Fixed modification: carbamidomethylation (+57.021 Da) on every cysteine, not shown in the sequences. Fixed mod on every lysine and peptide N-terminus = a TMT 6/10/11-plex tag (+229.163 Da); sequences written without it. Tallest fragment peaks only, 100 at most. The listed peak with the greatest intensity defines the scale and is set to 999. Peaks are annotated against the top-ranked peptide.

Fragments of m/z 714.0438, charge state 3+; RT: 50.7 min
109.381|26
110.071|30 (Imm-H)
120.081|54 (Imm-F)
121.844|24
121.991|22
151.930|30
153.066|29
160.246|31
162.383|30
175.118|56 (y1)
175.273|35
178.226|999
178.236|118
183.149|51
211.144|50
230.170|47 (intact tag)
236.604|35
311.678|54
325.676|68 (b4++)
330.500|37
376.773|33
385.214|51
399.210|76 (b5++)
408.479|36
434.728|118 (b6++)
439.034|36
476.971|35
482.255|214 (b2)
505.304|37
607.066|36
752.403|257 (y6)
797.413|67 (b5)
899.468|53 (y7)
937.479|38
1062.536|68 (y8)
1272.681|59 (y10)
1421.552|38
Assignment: DHPAFAPLYFPTELHR - 99%
Modifications: only the fixed ones | Molecular formula: C99[13C]4H147N24[15N]O25 | Calculated mass: 2139.1104 Da | Precursor error: -0.4 ppm | Matched intensity: 38% | Source protein: Heme oxygenase 2 (Hmox2, P23711) | Location: 89-104 | Taxon: Rattus norvegicus | Measured neutral mass: 2139.110 Da | Stretches of unproven order: D1-H2, P3-A4, P7-L8, P11-H15

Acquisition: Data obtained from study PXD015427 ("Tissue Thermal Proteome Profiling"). The sample was prepared from Rattus norvegicus. Proteolytic enzyme: trypsin. Which instrument and fragmentation? Q Exactive and HCD.